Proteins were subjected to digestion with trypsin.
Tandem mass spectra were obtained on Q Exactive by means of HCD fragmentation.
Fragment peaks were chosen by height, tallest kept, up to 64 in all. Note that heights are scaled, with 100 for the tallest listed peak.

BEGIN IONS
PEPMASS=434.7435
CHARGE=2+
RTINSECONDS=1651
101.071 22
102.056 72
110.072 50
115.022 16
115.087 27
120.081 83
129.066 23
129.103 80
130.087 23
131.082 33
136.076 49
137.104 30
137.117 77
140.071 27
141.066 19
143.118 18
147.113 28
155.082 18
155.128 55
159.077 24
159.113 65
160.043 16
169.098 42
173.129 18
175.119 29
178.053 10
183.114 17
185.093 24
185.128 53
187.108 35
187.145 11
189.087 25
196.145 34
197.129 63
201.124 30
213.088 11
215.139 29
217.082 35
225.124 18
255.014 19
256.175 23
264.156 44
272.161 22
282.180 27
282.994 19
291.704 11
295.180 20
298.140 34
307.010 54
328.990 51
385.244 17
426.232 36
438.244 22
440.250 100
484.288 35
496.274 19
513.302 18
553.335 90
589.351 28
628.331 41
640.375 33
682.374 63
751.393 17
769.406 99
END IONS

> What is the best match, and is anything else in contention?
VSELSAPR[Label:13C(6)15N(4)]
Reliability: 0.99

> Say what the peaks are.
102.056: Imm-E, 159.113: a2, 169.098: b2-H2O, 185.128: y1, 187.108: b2, 272.161: int LSA, 282.180: y2, 298.140: b3-H2O, 426.232: prec-NH3 2+, 440.250: y4, 553.335: y5, 682.374: y6, 751.393: y7-H2O, 769.406: y7

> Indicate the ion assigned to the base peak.
Peak m/z 440.250 -> y4: the last 4 residues (SAPR), charge 1+.

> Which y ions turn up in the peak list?
y1, y2, y4, y5, y6 and y7.

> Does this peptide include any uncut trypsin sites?
It has none.

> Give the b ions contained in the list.
b2.